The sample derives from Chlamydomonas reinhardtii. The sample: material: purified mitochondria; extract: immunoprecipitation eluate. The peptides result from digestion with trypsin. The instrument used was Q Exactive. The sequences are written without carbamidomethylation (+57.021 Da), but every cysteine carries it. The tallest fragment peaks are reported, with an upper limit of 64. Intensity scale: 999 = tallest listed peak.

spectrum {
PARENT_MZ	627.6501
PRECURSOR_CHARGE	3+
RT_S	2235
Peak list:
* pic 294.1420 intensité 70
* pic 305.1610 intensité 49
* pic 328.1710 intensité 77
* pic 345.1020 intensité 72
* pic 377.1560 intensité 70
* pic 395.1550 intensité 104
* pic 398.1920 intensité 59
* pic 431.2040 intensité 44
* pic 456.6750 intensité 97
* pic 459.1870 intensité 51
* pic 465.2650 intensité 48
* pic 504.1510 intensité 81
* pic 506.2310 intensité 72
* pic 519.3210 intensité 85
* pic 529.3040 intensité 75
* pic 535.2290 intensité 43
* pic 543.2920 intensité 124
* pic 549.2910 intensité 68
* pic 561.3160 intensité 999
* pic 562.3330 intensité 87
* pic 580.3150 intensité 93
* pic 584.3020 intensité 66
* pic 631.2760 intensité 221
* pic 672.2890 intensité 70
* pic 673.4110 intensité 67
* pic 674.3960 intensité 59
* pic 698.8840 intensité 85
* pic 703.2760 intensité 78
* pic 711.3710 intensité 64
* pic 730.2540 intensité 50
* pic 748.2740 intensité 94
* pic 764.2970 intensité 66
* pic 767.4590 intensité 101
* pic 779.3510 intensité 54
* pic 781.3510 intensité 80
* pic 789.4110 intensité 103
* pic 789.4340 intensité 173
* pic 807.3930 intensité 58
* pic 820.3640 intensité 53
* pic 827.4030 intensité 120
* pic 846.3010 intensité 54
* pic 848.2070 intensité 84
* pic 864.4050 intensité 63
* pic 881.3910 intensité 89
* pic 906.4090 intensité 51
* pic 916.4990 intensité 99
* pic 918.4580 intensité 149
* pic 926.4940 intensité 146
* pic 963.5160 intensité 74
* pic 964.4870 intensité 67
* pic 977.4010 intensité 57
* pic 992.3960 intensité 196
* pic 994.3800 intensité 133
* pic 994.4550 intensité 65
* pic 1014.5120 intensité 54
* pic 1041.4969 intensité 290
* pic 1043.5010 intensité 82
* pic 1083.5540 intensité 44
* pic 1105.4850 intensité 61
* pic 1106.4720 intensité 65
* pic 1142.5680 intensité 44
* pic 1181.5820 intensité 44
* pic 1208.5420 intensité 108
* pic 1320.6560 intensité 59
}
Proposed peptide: DVVKSYDGVEDIPAAFR
Estimated confidence: 90%
Next best: none
Modifications: none; Monoisotopic mass: 1879.9316 Da; Bond coverage: 7 of 16; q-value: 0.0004; Protein: Mitochondrial import inner membrane translocase subunit TIM50 (CHLRE_12g505950v5, A0A2K3D2X2)
Ion assignments:
| m/z | ion |
|---|---|
| 305.1610 | y2-NH3 |
| 529.3040 | b5 |
| 561.3160 | y5 |
| 674.3960 | y6 |
| 789.4340 | y7 |
| 807.3930 | b7 |
| 864.4050 | b8 |
| 918.4580 | y8 |
| 1320.6560 | b12 |